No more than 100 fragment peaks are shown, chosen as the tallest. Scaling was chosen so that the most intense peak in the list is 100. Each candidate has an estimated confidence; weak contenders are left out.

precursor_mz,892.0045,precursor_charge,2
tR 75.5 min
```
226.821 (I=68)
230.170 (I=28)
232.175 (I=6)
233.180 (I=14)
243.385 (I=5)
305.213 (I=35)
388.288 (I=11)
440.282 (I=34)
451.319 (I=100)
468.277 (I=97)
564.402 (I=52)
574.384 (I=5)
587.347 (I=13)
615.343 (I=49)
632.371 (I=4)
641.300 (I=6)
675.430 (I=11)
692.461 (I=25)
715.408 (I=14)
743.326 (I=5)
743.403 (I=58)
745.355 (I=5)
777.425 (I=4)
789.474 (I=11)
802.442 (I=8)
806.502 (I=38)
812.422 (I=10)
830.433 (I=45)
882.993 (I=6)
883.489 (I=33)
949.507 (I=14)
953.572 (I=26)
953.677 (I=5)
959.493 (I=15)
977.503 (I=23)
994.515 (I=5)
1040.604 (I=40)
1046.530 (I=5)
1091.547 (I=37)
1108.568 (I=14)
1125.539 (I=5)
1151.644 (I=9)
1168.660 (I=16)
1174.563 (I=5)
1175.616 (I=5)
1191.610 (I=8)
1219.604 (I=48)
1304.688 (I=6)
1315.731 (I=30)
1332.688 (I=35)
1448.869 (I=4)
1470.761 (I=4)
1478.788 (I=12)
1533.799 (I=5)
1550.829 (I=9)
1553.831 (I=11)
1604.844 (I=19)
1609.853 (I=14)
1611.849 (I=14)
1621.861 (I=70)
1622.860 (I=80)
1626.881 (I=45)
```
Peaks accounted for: {"451.319": "y1 +K(tmtpro)", "564.402": "y2 +L", "692.461": "y3 +Q", "806.502": "y4 +N", "953.572": "y5 +F", "1040.604": "y6 +S", "1168.660": "y7 +Q", "1315.731": "y8 +F", "468.277": "b1 +(tmtpro)-Y", "615.343": "b2 +F", "743.403": "b3 +Q", "830.433": "b4 +S", "977.503": "b5 +F", "1091.547": "b6 +N", "1219.604": "b7 +Q", "1332.688": "b8 +L", "675.430": "y3-NH3", "789.474": "y4-NH3", "1151.644": "y7-NH3", "812.422": "b4-H2O", "959.493": "b5-H2O", "440.282": "a1", "587.347": "a2", "715.408": "a3", "802.442": "a4", "949.507": "a5", "1191.610": "a7", "1304.688": "a8", "882.993": "precursor-H2O++", "883.489": "precursor-NH3++", "305.213": "intact tag"}
Interpretation: (tmtpro)-YFQSFNQLK(tmtpro)
Confidence: secure, 99%
Could also be: none
PTMs: a TMTpro tag on the N-terminus and a TMTpro tag on K9; Matched intensity: 66%; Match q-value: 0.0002; Protein match: Uncharacterized protein (Bd2436, Q6MKF8); Residues: 538-546; Organism: Bdellovibrio bacteriovorus; Observed mass: 1781.994 Da; Stretches of unproven order: none

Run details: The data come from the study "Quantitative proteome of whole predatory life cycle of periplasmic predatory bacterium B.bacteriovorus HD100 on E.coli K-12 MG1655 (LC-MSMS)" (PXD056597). Organism of origin: Bdellovibrio bacteriovorus HD100. Conditions of this sample: strain: HD100 and K-12 MG1655; material: cell pellet; genotype: wild type; medium: Ca/HEPES buffer. The peptides result from digestion with trypsin. The peptides were measured on Orbitrap Fusion Lumos.